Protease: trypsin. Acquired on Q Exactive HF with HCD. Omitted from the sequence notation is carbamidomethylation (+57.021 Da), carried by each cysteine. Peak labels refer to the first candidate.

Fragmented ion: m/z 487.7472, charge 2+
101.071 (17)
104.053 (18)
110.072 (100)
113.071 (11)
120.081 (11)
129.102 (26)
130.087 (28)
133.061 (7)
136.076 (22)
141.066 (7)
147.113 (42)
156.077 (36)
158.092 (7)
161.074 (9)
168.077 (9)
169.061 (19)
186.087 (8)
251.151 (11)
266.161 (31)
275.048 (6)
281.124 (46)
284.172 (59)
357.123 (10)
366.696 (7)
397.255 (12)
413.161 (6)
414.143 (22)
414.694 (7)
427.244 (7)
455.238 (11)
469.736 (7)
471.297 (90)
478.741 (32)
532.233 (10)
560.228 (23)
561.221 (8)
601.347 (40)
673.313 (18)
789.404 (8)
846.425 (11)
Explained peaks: 110.072 (immonium H) | 284.172 (y2) | 147.113 (y1) | 601.347 (y5) | 478.741 (precursor-H2O++) | 266.161 (y2-H2O) | 130.087 (y1-NH3) | 129.102 (y1-H2O) | 560.228 (b6-H2O) | 414.143 (b5-NH3) | 169.061 (b2-NH3) | 673.313 (b7-H2O) | 104.053 (immonium M) | 101.071 (a1) | 397.255 (y3) | 846.425 (y8) | 120.081 (immonium F) | 251.151 (internal IH) | 455.238 (internal GFIH) | 357.123 (b4-NH3) | 168.077 (b2-H2O) | 186.087 (b2) | 789.404 (y7) | 414.694 (b8++) | 366.696 (y6++) | 158.092 (a2) | 413.161 (b5-H2O)
Interpretation: QGGMGFIHK
Estimated probability: 0.99
Other possibilities: none
Modified residues: none
Molecular formula: C43H67N13O11S
Precursor mass error: -0.5 ppm
Explained intensity: 69%
Backbone bonds with an ion: 7 of 8
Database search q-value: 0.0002
Order taken from the database: G5-F6